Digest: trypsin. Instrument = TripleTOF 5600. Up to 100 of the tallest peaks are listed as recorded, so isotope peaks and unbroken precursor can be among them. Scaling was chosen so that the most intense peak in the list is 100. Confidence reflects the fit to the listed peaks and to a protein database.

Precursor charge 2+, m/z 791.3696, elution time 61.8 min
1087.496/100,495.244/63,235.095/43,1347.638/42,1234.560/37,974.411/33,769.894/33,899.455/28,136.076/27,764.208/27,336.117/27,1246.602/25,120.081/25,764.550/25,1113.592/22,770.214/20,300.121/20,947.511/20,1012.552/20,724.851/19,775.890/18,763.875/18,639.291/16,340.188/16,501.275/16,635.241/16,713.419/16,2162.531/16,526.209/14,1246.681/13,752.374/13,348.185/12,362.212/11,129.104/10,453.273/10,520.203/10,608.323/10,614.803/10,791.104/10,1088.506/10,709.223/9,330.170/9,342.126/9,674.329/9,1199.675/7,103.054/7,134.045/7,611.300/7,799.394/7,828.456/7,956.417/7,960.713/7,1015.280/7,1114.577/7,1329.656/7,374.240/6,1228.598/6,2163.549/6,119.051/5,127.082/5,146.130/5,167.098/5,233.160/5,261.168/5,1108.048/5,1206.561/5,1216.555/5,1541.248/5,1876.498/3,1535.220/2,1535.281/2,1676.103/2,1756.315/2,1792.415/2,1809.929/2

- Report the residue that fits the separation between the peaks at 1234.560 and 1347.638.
  Subtraction gives 113.078, which matches the residue mass of leucine or isoleucine (L/I) (113.084).

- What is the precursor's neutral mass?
  1580.725 Da, calculated as (m/z − 1.00728) × 2.

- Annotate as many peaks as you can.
  immonium F	120.081
y1	134.045
immonium Y	136.076
y2	235.095
internal-PSD	300.121
y3-H2O	330.170
b3	336.117
internal-PEL	340.188
internal-LIF	374.240
internal-PELI	453.273
y4	495.244
b5	520.203
y5	608.323
b6	635.241
internal-PELIFL	713.419
y8	947.511
b9-H2O	956.417
b9	974.411
b10	1087.496
b10 isotope	1088.506
a11	1206.561
b11-H2O	1216.555
y11-H2O	1228.598
b11	1234.560
y11	1246.602
b12-H2O	1329.656
b12	1347.638

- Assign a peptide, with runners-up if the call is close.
  DGYPSDPELIFLTD [0.99]

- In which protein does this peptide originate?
  Glutamate--glyoxylate aminotransferase 1 (GGAT1, Q9LR30), residues 124 to 137 (other genes whose proteins hold it: 3).